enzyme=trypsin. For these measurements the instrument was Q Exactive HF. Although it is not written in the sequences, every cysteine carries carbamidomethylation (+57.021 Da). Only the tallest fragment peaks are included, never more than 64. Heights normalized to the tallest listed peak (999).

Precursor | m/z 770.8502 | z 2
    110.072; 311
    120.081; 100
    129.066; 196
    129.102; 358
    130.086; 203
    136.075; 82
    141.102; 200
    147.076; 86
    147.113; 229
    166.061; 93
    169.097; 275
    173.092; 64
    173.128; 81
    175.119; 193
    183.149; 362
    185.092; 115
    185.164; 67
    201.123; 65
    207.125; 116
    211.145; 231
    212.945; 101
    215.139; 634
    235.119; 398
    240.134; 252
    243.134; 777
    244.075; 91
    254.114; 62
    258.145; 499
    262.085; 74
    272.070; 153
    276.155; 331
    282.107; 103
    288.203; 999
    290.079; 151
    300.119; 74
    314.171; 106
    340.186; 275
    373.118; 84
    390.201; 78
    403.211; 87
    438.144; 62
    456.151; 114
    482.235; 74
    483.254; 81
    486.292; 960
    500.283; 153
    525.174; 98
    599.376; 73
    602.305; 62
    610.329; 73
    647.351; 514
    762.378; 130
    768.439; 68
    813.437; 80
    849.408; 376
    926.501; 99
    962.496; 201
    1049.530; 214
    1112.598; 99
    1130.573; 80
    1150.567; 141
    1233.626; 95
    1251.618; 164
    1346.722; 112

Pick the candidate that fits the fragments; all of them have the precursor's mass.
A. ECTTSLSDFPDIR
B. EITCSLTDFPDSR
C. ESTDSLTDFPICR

A
b and y ions with a match: 11 for A, 2 for B and 1 for C.

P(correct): 0.99
Assignments: 175.119 -> y1+; 288.203 -> y2+; 500.283 -> y4+; 647.351 -> y5+; 762.378 -> y6+; 849.408 -> y7+; 962.496 -> y8+; 1049.530 -> y9+; 1150.567 -> y10+; 1251.618 -> y11+; 290.079 -> b2+; 483.254 -> y4-NH3+; 1233.626 -> y11-H2O+; 272.070 -> b2-H2O+; 373.118 -> b3-H2O+; 262.085 -> a2+; 120.081 -> imm. F